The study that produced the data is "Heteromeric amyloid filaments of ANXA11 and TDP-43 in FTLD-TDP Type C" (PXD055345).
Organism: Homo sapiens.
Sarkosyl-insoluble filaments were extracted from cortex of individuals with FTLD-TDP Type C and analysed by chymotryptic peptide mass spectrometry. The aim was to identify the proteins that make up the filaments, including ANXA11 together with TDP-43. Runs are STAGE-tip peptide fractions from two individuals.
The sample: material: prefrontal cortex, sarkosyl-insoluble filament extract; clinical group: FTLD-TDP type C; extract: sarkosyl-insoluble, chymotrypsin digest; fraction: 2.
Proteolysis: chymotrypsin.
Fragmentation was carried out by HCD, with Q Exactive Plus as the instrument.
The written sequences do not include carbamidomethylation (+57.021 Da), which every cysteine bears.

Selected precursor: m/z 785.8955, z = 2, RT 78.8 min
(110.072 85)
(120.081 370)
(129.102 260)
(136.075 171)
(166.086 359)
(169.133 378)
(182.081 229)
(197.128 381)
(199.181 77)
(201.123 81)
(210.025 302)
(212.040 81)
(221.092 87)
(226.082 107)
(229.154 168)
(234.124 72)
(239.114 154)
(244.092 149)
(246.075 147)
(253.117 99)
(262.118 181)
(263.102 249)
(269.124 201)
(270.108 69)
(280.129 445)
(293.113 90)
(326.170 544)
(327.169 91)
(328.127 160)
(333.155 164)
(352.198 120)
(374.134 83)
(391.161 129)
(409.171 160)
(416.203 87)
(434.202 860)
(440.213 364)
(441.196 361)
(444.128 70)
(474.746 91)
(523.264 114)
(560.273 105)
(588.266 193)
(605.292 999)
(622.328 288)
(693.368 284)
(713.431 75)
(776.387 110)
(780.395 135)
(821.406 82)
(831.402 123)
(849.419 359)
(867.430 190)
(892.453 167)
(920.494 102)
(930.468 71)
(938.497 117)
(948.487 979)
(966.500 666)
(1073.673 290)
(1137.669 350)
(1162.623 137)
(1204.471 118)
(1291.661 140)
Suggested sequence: THIGNVASSVPVENF
Est. probability: 0.99
Modified residues: none | Elemental formula: C69H107N19O23 | Precursor mass error: -1.4 ppm | Backbone bonds with an ion: 11 of 14 | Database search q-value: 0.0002 | Taxon: Homo sapiens | Measured neutral mass: 1569.776 Da
Annotation: 110.07 = Imm-H | 120.08 = Imm-F | 166.09 = y1 | 169.13 = VP-CO internal | 197.13 = VP internal | 226.08 = EN-H2O internal | 239.11 = b2 | 244.09 = EN internal | 262.12 = y2-H2O | 263.10 = y2-NH3 | 280.13 = y2 | 326.17 = PVE internal | 352.20 = b3 | 391.16 = y3-H2O | 409.17 = y3 | 440.21 = PVEN internal | 474.75 = b10-H2O 2+ | 523.26 = b5 | 588.27 = y5-NH3 | 605.29 = y5 | 622.33 = b6 | 693.37 = b7 | 780.40 = b8 | 849.42 = b9-H2O | 867.43 = b9 | 948.49 = b10-H2O | 966.50 = b10 | 1162.62 = b12 | 1291.66 = b13